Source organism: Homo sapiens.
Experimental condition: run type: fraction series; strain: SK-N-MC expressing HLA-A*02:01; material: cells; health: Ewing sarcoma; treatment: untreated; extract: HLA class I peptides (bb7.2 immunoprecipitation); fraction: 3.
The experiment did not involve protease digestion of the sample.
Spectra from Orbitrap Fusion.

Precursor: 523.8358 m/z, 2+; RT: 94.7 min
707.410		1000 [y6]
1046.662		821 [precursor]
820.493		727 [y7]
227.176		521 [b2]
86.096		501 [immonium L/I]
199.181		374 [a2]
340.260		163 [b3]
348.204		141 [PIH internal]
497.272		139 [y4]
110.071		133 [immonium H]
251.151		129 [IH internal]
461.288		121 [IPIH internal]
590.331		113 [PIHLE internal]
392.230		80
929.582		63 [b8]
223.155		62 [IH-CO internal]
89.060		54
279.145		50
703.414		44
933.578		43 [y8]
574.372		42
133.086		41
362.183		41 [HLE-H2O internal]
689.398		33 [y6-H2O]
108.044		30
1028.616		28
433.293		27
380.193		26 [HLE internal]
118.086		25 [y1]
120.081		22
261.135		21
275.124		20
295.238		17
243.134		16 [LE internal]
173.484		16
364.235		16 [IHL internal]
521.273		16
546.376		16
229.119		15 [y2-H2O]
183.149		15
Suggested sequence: LLIPIHLEV, 99%
Modified residues: none | Monoisotopic mass: 1045.6536 Da | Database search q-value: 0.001 | Precursor neutral mass: 1045.657 Da | Residues whose order the peaks leave open: P4-I5, H6-E8